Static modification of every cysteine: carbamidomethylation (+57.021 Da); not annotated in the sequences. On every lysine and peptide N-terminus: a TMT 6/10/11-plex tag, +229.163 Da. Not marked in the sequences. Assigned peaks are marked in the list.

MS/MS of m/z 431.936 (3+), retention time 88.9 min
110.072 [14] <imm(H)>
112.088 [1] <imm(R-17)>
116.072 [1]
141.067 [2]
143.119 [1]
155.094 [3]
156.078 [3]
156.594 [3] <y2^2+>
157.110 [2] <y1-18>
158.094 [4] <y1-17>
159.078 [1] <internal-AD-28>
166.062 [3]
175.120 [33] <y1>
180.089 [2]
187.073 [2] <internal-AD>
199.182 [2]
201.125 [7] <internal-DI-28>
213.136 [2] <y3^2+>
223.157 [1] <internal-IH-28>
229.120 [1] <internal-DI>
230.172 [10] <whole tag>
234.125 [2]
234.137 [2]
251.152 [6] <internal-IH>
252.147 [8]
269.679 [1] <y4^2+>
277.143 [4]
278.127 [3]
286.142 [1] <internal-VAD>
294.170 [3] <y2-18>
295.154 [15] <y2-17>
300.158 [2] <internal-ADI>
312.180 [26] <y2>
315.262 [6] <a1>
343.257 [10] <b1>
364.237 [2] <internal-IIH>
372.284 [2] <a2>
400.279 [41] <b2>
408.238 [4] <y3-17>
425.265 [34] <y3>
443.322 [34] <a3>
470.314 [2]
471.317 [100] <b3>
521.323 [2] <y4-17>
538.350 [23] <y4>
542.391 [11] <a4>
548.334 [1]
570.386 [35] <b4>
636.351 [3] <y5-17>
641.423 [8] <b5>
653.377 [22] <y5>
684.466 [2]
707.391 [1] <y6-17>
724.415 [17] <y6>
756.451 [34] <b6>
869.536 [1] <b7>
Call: LGAVADIIHR (0.99)
Modifications: only the fixed ones
Chemical formula: C55[13C]4H101N16[15N]O15
Explained intensity: 93%
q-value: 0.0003
Measured neutral mass: 1292.786 Da

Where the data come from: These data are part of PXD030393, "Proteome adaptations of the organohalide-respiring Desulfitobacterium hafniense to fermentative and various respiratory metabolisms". Organism(s): Desulfitobacterium hafniense DCB-2. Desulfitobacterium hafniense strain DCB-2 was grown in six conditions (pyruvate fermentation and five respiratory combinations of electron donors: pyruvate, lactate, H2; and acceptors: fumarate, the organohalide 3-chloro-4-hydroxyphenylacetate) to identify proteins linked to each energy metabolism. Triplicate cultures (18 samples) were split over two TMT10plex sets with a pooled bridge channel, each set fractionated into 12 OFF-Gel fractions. Experimental condition: strain: DCB-2; material: cells; extract: OFF-Gel peptide fraction; fraction: 10. The peptides result from digestion with trypsin. Acquisition: HCD on Orbitrap Fusion Lumos.